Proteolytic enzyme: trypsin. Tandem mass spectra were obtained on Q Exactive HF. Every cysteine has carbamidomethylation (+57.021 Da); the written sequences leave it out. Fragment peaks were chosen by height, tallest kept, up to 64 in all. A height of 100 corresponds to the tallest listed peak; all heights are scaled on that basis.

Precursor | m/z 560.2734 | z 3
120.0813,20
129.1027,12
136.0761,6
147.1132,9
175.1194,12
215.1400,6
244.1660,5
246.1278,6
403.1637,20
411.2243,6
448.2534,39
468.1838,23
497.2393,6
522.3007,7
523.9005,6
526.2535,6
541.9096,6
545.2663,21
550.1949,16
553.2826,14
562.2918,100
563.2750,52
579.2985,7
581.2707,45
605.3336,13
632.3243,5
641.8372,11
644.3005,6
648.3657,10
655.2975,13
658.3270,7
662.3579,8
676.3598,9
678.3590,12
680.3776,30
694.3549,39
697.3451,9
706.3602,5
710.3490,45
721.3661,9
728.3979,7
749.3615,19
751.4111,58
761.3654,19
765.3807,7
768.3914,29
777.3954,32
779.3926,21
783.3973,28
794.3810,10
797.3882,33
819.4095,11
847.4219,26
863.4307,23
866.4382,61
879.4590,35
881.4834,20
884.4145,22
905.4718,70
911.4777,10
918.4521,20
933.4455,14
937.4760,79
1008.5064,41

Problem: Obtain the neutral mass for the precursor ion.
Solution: The calculation (m/z − 1.00728) × 3 returns 1677.798 Da.

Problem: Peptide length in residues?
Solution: Number of residues: 15.

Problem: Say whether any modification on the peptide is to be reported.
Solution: Modifications to report: none.

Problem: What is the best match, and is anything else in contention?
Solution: DNTHLLTSSFDTTAR
Posterior probability: 99%

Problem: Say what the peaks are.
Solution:
175.1194: y1
448.2534: y4
563.2750: y5
710.3490: y6
797.3882: y7
884.4145: y8
468.1838: b4
581.2707: b5
694.3549: b6
545.2663: y5-H2O
777.3954: b7-H2O
120.0813: imm. F

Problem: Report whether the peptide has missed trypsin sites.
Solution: Count: 0.

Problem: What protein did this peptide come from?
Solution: WD40 repeat-containing protein SMU1 (BN1205_084150, B9PTG1, Toxoplasma gondii), residues 319 to 333.